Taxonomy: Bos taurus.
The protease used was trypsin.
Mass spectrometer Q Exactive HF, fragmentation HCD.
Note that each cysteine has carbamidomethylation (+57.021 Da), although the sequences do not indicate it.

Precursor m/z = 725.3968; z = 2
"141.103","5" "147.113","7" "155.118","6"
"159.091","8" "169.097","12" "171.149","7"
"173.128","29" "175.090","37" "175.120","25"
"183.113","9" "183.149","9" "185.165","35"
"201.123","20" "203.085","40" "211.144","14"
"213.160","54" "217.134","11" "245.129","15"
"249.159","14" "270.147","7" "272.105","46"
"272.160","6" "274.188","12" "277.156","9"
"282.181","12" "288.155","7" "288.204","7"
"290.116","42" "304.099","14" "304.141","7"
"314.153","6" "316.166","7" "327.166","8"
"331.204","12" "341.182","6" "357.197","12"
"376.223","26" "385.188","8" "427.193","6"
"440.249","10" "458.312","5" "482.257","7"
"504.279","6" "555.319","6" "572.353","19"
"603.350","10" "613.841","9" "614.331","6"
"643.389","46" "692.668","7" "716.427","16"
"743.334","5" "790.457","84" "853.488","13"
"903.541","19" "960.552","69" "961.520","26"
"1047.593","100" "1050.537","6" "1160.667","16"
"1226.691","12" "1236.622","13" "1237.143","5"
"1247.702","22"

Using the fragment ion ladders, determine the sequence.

A precursor at m/z 725.3968 with charge 2+ means a neutral mass of 1448.779 Da.

y series, read from the C-terminus, beginning at water plus a proton (19.018):
y1 175.120: +156.102 = R
y2 288.204: +113.084 = L/I
y4 458.312: +170.108 = a gap that fits A + V, or G + L/I (order open)
y5 572.353: +114.041 = N
y6 643.389: +71.036 = A
y7 790.457: +147.068 = F
y8 903.541: +113.084 = L/I
y9 960.552: +57.011 = G
y10 1047.593: +87.041 = S
y11 1160.667: +113.074 = L/I
y12 1247.702: +87.035 = S
Gap between the last y ion and the whole peptide (MH+): 202.08 = a gap that fits A + M, or T + T (order open)

In the b series, reading runs from the N-terminus and begins at a proton (1.007):
b2 203.085: +202.078 = a gap that fits A + M, or D + S, or T + T (order open)
b3 290.116: +87.031 = S

That gives [202.078 Da]SLSGLFAN[170.108 Da]LR; these steps do not settle the rest. Mass does not tell L from I, so L stands for either.

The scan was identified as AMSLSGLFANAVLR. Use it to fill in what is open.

AM weighs 202.078, for the gap of 202.078.
AV weighs 170.106, for the gap of 170.108.
Its calculated mass is 1448.781 Da, and the precursor gives 1448.779.

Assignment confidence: almost certain, 99%
Fragment annotation: 1047.593 = y10 | 790.457 = y7 | 960.552 = y9 | 213.160 = int. VL | 643.389 = y6 | 272.105 = b3-H2O | 290.116 = b3 | 203.085 = b2 | 175.090 = a2 | 185.165 = int. VL-CO | 173.128 = int. SL-CO | 175.120 = y1 | 1247.702 = y12 | 201.123 = int. SL | 903.541 = y8 | 572.353 = y5 | 1160.667 = y11 | 183.113 = int. SL-H2O | 385.188 = b4-H2O | 288.155 = int. SLS | 270.147 = int. SLS-H2O | 288.204 = y2 | 555.319 = y5-NH3 | 458.312 = y4